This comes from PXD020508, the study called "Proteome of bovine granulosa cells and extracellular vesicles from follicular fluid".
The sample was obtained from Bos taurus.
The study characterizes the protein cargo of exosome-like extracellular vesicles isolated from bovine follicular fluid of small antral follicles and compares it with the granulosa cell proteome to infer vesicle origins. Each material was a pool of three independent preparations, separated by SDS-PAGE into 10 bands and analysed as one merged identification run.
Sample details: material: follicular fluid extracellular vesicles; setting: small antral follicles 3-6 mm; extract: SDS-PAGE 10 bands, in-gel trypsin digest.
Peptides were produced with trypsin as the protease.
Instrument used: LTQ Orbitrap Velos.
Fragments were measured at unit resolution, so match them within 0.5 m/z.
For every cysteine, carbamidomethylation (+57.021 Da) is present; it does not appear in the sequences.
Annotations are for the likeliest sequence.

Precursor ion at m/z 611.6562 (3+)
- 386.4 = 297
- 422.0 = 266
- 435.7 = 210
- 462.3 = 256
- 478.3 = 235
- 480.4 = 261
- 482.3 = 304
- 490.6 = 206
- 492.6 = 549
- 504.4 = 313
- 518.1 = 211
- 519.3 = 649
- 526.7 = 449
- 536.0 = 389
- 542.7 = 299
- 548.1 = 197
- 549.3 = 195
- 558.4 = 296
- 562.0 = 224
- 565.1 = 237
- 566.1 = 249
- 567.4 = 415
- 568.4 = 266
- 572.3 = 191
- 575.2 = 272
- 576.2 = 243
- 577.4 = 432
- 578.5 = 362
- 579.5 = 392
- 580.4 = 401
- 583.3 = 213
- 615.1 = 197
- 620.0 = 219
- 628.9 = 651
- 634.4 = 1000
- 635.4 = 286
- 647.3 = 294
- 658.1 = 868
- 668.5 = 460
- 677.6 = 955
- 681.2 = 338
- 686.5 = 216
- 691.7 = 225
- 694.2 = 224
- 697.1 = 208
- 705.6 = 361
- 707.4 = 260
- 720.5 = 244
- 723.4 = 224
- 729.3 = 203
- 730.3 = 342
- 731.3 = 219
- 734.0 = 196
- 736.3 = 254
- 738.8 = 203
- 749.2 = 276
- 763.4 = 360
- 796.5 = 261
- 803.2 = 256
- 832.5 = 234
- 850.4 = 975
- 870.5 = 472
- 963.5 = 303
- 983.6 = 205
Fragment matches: 386.4 (b7^2), 435.7 (b8^2), 462.3 (y4), 480.4 (b4), 482.3 (y9^2), 492.6 (b9^2), 519.3 (y5), 536.0 (b10^2), 577.4 (b5), 580.4 (y11^2), 628.9 (y12^2), 634.4 (y6), 635.4 (y6 13C), 658.1 (b12^2), 677.6 (y13^2), 686.5 (b13^2), 730.3 (b14^2), 763.4 (y7), 850.4 (y8), 870.5 (b8), 963.5 (y9), 983.6 (b9)
Likeliest peptide: FKGFPPPVLSEDGSSIR
Match probability: 0.99
Molecular formula: C84H129N21O25
Calculated mass: 1831.9468 Da
Precursor mass error: -0.0 ppm
Matched intensity: 48%
Protein: Myoferlin (MYOF, F1N3I4)
Position in protein: 1664-1680
Neutral mass: 1831.947 Da